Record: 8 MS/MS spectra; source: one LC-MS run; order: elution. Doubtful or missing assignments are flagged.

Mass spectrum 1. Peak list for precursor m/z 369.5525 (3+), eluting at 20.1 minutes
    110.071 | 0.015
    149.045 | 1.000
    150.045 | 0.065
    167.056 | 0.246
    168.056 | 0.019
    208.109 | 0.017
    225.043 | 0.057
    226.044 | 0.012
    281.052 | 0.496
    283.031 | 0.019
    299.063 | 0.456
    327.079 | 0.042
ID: QPHLRKNTL (prob. 60%); else another sequence or form (prob. 40%)
Annotation:
- H immonium, 110.071
- b2-H2O, 208.109

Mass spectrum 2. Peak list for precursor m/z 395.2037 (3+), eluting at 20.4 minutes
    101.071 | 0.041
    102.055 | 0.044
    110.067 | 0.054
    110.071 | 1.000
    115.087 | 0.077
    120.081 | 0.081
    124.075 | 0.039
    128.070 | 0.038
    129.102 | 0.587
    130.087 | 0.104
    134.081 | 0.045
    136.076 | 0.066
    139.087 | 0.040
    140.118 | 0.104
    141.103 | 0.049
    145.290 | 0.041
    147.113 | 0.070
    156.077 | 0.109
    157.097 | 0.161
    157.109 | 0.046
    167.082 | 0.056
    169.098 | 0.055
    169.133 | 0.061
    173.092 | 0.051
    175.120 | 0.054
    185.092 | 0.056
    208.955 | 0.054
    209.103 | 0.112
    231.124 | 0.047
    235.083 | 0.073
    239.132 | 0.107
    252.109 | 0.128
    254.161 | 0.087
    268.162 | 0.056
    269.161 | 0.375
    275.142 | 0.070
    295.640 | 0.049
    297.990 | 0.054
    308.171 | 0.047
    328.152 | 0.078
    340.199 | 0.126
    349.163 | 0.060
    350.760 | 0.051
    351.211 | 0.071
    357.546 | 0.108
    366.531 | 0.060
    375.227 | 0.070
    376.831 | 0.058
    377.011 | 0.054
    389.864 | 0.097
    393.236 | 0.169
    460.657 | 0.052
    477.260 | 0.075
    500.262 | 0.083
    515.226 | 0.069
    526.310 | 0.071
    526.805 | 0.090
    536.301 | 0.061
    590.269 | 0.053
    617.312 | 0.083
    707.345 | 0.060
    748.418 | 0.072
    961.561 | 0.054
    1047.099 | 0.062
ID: SPNHTAVHAHL (prob. 99%)
PTMs: none
Molecular formula: C51H78N18O15
Precursor error: -0.1 ppm
Cleavages seen: 5 of 10
Annotation:
- H immonium, 110.071
- a2, 157.097
- b2-H2O, 167.082
- b2, 185.092
- y4(2+), 239.132
- y2, 269.161
- b6-H2O(2+), 295.640
- internal-AVH, 308.171
- y3, 340.199
- internal-PNH, 349.163
- y4, 477.260
- y9(2+), 500.262
- b6-H2O, 590.269
- b7, 707.345
- y7, 748.418

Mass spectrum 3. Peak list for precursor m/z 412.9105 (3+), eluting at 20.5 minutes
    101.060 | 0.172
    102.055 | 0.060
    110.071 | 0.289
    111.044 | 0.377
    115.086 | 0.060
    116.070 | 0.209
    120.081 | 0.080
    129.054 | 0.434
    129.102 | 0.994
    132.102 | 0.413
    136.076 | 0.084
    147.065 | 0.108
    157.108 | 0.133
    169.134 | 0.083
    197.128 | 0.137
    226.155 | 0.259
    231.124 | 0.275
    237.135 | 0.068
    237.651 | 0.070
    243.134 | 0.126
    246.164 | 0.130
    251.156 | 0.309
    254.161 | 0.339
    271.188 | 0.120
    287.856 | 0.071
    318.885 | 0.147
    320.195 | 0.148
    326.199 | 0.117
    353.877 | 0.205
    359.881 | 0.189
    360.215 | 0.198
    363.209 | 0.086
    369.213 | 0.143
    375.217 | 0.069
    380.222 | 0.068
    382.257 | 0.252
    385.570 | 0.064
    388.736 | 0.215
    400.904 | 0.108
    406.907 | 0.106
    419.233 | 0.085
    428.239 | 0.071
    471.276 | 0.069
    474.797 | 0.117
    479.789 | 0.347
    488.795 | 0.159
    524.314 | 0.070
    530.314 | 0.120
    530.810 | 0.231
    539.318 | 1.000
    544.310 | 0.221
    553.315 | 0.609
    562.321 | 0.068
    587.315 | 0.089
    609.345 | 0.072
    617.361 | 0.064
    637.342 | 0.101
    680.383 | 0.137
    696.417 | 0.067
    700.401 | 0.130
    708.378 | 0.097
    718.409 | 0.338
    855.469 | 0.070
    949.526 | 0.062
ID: RPKHTRISEL (prob. 99%)
PTMs: none
Molecular formula: C53H93N19O15
Precursor error: -0.1 ppm
Cleavages seen: 7 of 9
Annotation:
- E immonium, 102.055
- H immonium, 110.071
- y1, 132.102
- b2-NH3, 237.135
- y2-H2O, 243.134
- b4-H2O(2+), 251.156
- b2, 254.161
- b6-NH3(2+), 380.222
- b3, 382.257
- b6(2+), 388.736
- parent-H2O(3+), 406.907
- y7-H2O(2+), 419.233
- y7(2+), 428.239
- b8-H2O(2+), 479.789
- b8(2+), 488.795
- b9-H2O(2+), 544.310
- b9(2+), 553.315
- y5, 617.361
- y6-H2O, 700.401
- y6, 718.409
- y7, 855.469

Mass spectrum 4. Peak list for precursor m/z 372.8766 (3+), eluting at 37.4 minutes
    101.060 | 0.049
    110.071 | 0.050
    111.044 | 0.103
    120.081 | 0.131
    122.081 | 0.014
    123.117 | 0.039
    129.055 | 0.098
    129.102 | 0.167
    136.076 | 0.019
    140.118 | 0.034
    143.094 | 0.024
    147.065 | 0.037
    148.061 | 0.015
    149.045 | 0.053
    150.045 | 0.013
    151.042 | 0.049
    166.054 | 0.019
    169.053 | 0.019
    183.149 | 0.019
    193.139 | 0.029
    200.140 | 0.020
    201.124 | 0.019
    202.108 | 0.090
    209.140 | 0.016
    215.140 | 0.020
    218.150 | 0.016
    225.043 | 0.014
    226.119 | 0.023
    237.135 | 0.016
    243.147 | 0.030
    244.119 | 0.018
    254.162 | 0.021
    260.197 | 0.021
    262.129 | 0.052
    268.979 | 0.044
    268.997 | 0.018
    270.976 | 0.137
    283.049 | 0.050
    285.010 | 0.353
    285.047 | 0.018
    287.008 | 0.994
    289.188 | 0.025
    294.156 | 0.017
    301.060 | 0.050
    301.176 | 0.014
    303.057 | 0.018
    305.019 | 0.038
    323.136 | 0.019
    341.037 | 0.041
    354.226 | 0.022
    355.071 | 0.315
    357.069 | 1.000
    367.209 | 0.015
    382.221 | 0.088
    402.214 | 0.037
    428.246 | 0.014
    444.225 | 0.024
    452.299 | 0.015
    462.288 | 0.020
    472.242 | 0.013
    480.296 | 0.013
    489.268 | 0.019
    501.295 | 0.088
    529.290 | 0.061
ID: RPAGFVDNKL (prob. 90%)
PTMs: none
Molecular formula: C50H81N15O14
Precursor error: -0.7 ppm
Cleavages seen: 5 of 9
Annotation:
- F immonium, 120.081
- b2-NH3, 237.135
- b2, 254.162
- y2, 260.197
- a4, 354.226
- b4, 382.221
- y4-NH3, 472.242
- y4, 489.268
- a5, 501.295
- b5, 529.290

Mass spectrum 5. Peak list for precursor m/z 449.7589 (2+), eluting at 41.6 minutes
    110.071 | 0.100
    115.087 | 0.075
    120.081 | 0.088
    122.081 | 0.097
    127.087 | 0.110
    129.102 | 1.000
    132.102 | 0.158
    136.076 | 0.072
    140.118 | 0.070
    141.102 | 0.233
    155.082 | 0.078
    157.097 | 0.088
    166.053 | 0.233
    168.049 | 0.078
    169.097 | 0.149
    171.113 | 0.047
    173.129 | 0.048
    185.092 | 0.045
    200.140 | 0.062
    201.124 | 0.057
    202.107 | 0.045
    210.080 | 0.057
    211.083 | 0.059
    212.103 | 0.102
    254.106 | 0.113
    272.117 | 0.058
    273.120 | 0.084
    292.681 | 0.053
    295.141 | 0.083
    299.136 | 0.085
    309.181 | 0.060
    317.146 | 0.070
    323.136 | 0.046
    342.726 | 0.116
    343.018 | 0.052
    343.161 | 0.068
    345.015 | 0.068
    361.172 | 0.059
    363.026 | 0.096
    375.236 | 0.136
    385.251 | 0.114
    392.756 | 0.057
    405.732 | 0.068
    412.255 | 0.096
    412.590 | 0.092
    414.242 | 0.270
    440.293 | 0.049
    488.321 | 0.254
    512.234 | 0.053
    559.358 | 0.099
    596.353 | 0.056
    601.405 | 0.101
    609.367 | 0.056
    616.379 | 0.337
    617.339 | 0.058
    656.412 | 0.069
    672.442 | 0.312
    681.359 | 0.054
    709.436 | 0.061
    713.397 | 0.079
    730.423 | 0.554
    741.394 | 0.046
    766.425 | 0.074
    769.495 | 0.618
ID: APNGALSRL (prob. 99%)
PTMs: none
Molecular formula: C38H67N13O12
Precursor error: +0.0 ppm
Cleavages seen: 7 of 8
Annotation:
- y1, 132.102
- a2, 141.102
- b2, 169.097
- b4-NH3, 323.136
- y3, 375.236
- y8-NH3(2+), 405.732
- y8(2+), 414.242
- y4, 488.321
- y5, 559.358
- y6, 616.379
- y7-NH3, 713.397
- y7, 730.423

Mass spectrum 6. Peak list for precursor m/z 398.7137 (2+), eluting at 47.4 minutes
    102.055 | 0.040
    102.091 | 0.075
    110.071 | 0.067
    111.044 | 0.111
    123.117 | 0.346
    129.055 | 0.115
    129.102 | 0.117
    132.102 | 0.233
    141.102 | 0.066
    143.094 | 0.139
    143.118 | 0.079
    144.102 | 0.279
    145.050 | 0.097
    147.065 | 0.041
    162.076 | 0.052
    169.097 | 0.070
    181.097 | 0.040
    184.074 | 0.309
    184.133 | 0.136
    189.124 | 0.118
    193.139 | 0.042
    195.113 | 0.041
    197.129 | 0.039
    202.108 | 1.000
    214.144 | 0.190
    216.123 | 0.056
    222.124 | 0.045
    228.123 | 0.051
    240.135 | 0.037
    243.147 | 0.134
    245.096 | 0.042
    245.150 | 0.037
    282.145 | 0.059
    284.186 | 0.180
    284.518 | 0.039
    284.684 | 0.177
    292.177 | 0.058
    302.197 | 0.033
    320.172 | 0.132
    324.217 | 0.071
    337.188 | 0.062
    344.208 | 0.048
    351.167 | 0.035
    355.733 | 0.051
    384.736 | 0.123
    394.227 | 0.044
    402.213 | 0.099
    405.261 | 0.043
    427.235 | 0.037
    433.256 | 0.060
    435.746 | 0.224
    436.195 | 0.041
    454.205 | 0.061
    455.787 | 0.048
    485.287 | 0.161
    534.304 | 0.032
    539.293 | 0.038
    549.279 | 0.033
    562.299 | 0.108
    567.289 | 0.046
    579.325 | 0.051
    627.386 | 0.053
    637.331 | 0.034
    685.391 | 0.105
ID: APAPPSSGL (prob. 85%); else APAPAAEGL (prob. 5%)
Different peptides fit this precursor.
PTMs: none
Molecular formula: C35H57N9O12
Precursor error: +0.2 ppm
Cleavages seen: 5 of 8
Annotation (first sequence):
- y1, 132.102
- a2, 141.102
- b2, 169.097
- y2, 189.124
- b3-H2O, 222.124
- b3, 240.135
- b4, 337.188

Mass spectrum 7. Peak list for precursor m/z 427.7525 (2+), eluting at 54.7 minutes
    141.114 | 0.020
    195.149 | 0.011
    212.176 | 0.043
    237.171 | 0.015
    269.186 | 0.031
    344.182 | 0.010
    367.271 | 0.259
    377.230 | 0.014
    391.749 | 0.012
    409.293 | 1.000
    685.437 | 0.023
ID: TPAKLPDL (prob. 90%)
PTMs: none
Molecular formula: C39H67N9O12
Precursor error: -0.6 ppm
Cleavages seen: 2 of 7
Annotation:
- y3, 344.182
- y7(2+), 377.230

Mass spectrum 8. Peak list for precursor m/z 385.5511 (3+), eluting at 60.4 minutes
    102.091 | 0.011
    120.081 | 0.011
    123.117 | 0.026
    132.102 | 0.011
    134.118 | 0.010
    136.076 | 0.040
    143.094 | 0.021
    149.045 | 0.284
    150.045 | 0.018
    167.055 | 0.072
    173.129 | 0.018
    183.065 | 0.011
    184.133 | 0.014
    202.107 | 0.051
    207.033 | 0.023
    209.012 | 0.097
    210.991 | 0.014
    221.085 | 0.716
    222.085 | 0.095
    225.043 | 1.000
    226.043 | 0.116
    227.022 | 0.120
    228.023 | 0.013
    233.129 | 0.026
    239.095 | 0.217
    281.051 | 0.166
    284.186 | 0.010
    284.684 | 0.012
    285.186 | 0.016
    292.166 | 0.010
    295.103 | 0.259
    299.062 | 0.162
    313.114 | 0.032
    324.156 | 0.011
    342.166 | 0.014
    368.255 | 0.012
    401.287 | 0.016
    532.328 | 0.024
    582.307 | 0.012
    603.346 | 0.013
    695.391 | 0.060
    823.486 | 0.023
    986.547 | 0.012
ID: APYKYMLRL (prob. 90%)
PTMs: none
Molecular formula: C55H87N13O12S
Precursor error: -0.3 ppm
Cleavages seen: 6 of 8
Annotation:
- y1, 132.102
- Y immonium, 136.076
- y3, 401.287
- y4, 532.328
- y5, 695.391
- y6, 823.486
- y7, 986.547

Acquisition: The material is from Homo sapiens. No protease was used to prepare these peptides. The measurements used Orbitrap Eclipse as the mass spectrometer and HCD for fragmentation.